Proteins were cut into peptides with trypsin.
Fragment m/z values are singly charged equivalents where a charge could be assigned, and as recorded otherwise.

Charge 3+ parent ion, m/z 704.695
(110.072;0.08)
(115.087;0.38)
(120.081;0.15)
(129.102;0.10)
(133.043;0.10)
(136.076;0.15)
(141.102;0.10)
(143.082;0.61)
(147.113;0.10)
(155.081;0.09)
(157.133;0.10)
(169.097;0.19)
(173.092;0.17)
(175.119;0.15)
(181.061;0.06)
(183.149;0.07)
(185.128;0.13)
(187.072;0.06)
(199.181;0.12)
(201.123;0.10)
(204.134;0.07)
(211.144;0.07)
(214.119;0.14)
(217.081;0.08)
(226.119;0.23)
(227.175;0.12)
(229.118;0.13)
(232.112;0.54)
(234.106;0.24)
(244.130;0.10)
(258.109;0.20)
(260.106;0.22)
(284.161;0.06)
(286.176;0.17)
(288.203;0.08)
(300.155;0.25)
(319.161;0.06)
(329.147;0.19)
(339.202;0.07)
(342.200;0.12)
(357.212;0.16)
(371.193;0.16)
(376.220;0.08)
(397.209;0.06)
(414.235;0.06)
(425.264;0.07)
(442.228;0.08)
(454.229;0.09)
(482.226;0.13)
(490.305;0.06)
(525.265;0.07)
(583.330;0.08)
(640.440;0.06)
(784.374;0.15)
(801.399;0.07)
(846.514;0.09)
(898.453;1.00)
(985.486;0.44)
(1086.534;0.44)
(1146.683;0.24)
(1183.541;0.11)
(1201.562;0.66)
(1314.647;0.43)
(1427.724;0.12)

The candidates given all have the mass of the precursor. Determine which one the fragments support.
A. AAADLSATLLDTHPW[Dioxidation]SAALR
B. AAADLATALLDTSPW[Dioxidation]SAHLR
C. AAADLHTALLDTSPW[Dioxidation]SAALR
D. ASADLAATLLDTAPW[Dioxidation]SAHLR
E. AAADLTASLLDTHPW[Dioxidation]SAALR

B.

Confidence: 0.90
Peak identities: imm(H) (110.072); a2+ (115.087); b2+ (143.082); AT-H2O internal (155.081); LA-CO internal (157.133); AT internal (173.092); y1+ (175.119); LA internal (185.128); AD internal (187.072); LL-CO internal (199.181); DL-CO internal (201.123); b3+ (214.119); DT internal (217.081); ATA-H2O internal (226.119); LL internal (227.175); DL internal (229.118); ATA internal (244.130); AAD internal (258.109); LAT internal (286.176); y2+ (288.203); ADL internal (300.155); b4+ (329.147); LLD internal (342.200); LATA internal (357.212); AADL internal (371.193); a5+ (414.235); y3+ (425.264); b5+ (442.228); y5+ (583.330); y6-NH3+ (784.374); y6+ (801.399); y7+ (898.453); y8+ (985.486); y9+ (1086.534); y10-H2O+ (1183.541); y10+ (1201.562); y11+ (1314.647); y12+ (1427.724)